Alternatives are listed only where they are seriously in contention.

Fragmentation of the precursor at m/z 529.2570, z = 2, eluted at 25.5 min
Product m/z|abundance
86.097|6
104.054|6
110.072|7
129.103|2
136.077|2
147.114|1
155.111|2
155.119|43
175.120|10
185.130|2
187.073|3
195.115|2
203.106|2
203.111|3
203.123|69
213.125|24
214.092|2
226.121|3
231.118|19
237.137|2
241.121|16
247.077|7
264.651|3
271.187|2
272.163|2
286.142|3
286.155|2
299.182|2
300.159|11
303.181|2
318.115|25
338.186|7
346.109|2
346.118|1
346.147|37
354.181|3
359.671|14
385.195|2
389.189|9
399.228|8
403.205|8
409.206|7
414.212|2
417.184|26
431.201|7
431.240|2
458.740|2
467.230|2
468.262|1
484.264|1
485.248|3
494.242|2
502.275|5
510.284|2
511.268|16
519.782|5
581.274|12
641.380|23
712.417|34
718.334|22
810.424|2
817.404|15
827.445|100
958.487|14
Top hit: [+26.0157]-DVVHNEYR
Estimated probability: 75%
Not ruled out: other 25%
Measured neutral mass: 1056.499 Da
Annotation: immonium H at 110.07, immonium Y at 136.08, y1 at 175.12, a2 at 213.13, b2 at 241.12, y2 at 338.19, y5^2 at 359.67, y6^2 at 409.21, y7^2 at 458.74, y3 at 467.23, y4 at 581.27, y5 at 718.33, y6 at 817.40

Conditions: Organism(s): Prevotella intermedia ATCC 25611 = DSM 20706. Sample details: strain: ATCC 25611. Digest: trypsin. MS used: Orbitrap Fusion Lumos.